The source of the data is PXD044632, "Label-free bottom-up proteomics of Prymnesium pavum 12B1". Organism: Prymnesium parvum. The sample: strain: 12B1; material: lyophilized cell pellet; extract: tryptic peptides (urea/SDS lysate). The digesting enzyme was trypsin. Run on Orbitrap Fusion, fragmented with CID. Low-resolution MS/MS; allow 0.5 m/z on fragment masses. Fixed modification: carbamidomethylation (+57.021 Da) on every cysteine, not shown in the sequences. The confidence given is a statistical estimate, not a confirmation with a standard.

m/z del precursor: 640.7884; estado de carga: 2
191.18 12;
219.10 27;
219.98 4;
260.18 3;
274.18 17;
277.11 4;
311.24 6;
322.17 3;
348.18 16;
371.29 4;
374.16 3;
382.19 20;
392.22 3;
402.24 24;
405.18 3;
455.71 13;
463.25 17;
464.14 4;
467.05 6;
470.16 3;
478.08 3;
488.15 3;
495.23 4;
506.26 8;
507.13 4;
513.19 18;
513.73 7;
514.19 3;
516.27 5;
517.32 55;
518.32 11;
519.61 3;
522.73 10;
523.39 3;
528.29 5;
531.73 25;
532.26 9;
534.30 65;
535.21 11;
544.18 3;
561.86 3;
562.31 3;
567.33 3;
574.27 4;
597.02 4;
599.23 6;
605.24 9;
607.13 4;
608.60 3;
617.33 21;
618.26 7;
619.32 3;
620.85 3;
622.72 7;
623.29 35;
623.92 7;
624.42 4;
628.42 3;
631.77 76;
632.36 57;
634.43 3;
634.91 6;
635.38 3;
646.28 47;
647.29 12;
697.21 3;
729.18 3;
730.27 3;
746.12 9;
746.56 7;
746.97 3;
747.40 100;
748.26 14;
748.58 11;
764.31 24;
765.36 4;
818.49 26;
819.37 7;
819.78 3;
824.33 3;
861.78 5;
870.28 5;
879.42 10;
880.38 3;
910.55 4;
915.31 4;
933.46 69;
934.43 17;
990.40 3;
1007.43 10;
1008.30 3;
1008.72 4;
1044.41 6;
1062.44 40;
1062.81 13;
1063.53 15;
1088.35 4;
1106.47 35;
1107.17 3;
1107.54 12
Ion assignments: 191.18: a2 | 219.10: b2 | 274.18: y2 | 348.18: b3 | 402.24: y3 | 463.25: b4 | 464.14: b4 M+1 | 506.26: a5 | 516.27: b5-H2O | 517.32: y4 | 518.32: y4 M+1 | 522.73: y9-H2O++ | 531.73: y9++ | 534.30: b5 | 535.21: b5 M+1 | 605.24: y10++ | 617.33: b6-H2O | 618.26: b6-H2O M+1 | 628.42: y5-H2O | 631.77: p-H2O++ | 646.28: y5 | 647.29: y5 M+1 | 747.40: y6 | 748.26: y6 M+1 | 764.31: b7 | 765.36: b7 M+1 | 818.49: y7 | 819.37: y7 M+1 | 879.42: b8 | 880.38: b8 M+1 | 933.46: y8 | 934.43: y8 M+1 | 990.40: b9-NH3 | 1007.43: b9 | 1008.30: b9 M+1 | 1044.41: y9-H2O | 1062.44: y9 | 1106.47: b10
Likeliest peptide: AFEDATEDQVR, 99%
Mods: none; Molecular formula: C53H81N15O22; Theoretical neutral mass: 1279.5681 Da; Intensity explained: 68%; Bonds covered: 10 of 10; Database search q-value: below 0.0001; Species: Prymnesium parvum; Measured neutral mass: 1279.562 Da; Order taken from the database: none